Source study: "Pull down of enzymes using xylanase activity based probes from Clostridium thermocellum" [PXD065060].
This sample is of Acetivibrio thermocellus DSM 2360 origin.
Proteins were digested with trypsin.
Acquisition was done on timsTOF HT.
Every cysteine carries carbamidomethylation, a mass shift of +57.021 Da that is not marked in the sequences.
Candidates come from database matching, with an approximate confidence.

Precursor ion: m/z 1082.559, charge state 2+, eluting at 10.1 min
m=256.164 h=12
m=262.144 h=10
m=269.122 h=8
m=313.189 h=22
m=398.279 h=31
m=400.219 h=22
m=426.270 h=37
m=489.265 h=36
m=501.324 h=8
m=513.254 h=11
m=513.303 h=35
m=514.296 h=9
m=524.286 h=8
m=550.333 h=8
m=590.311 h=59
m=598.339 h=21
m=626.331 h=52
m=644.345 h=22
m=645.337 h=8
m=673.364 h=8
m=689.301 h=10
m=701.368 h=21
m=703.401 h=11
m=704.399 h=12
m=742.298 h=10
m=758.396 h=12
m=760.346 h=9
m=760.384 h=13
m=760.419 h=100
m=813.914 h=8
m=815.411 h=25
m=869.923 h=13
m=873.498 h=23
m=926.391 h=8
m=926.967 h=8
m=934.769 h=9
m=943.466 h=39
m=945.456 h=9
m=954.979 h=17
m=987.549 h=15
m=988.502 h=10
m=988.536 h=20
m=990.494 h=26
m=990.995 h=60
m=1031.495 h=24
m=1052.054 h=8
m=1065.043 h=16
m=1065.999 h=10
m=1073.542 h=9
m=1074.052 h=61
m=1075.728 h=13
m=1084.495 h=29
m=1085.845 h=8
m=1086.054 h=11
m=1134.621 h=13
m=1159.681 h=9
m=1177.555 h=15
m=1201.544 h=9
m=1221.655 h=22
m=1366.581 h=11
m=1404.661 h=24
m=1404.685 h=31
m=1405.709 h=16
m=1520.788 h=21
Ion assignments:
ion	m/z
b3	256.164
y2	262.144
b4	313.189
a5	398.279
b5	426.270
y4	489.265
b6	513.303
y5	590.311
b7-H2O	626.331
b7	644.345
b8	701.368
y6	703.401
b9	758.396
y7	760.419
b10	815.411
y17++	869.923
y8	873.498
b11	943.466
y19++	954.979
y9	987.549
y20++	990.494
y20++ iso1	990.995
precursor-H2O++	1073.542
precursor-NH3++	1074.052
y10	1134.621
b13	1177.555
y11	1221.655
b15	1404.685
y15	1520.788
Peptide: AIAGLSMGGGQSFNIGLTNLDK
ID confidence: confident, 99%
PTMs: none | Formula: C93H154N26O31S | Theoretical neutral mass: 2163.0994 Da | Explained intensity: 67% | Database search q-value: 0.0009 | Measured neutral mass: 2163.103 Da | Stretches of unproven order: A1-I2, N19-L20, D21-K22